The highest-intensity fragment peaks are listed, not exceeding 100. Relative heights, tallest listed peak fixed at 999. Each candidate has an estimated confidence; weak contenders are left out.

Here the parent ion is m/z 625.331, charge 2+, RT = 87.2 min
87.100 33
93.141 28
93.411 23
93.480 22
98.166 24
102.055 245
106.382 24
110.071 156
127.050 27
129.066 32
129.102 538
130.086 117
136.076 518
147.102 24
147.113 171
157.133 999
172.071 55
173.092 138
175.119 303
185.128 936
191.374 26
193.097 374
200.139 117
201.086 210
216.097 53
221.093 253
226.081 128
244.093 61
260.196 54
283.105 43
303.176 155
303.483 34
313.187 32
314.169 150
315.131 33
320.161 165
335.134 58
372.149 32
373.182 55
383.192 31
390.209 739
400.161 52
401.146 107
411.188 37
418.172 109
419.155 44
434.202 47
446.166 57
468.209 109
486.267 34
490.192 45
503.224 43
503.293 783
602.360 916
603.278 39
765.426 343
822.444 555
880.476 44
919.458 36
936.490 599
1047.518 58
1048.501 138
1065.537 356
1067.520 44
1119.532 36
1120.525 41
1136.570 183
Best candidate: LAENGYVISQR [almost certain, 99%]
Monoisotopic mass: 1248.6463 Da
Cleavages seen: 10 of 10
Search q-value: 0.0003
Observed mass: 1248.647 Da
Order taken from the database: none
Fragment assignments: 102.06 -> immonium E, 136.08 -> immonium Y, 157.13 -> a2, 172.07 -> internal-NG, 173.09 -> internal-AE-CO, 175.12 -> y1, 185.13 -> b2, 193.10 -> internal-GY-CO, 201.09 -> internal-AE, 216.10 -> internal-SQ, 221.09 -> internal-GY, 226.08 -> internal-EN-H2O, 244.09 -> internal-EN, 303.18 -> y2, 314.17 -> b3, 315.13 -> internal-AEN, 320.16 -> internal-GYV, 335.13 -> internal-NGY, 372.15 -> internal-AENG, 373.18 -> y3-NH3, 390.21 -> y3, 411.19 -> b4-NH3, 434.20 -> internal-NGYV, 468.21 -> b5-NH3, 486.27 -> y4-NH3, 503.29 -> y4, 602.36 -> y5, 765.43 -> y6, 822.44 -> y7, 919.46 -> y8-NH3, 936.49 -> y8, 1047.52 -> y9-H2O, 1048.50 -> y9-NH3, 1065.54 -> y9, 1119.53 -> y10-NH3, 1136.57 -> y10

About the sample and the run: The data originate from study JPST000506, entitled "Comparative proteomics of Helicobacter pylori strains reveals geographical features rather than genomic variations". Recorded for this sample: organism: Helicobacter pylori. The protease used was trypsin.